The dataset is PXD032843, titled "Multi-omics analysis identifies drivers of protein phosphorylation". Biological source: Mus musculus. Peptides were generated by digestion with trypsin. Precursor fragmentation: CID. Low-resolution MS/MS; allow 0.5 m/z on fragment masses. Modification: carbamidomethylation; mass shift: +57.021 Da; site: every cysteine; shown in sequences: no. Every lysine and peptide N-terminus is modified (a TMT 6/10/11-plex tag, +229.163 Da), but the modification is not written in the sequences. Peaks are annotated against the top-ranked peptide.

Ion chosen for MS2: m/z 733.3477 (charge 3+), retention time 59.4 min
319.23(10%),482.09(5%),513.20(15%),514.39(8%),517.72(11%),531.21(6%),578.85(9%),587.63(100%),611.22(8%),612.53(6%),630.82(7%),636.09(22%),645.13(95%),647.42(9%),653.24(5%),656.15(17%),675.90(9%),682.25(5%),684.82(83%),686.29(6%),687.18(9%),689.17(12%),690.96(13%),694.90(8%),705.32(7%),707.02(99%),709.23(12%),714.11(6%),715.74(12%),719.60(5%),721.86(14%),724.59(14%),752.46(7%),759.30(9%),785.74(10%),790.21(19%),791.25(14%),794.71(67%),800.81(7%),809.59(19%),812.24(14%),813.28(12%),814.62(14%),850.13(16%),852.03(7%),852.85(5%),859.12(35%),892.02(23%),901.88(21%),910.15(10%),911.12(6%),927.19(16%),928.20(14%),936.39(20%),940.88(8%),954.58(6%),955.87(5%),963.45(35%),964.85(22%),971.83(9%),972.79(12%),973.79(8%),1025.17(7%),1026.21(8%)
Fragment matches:
587.63: y(11) 2+
645.13: y(12) 2+
794.71: y(15) 2+
963.45: b(17)-H3PO4 2+
901.88: y(17) 2+
790.21: y(8)
656.15: b(10)-H3PO4 2+
513.20: b(3)-H3PO4 or b(7) 2+
319.23: y(3)
759.30: y(14) 2+
611.22: b(3)
852.03: y(16) 2+
682.25: b(4)
Sequence: S(+79.97)VDALDDINRPGSTESGR
Match probability: 99%
Error: -0.1 ppm
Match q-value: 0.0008
Residues the ladder does not order: L5-D6, I8-R10, P11-E15, S16-R18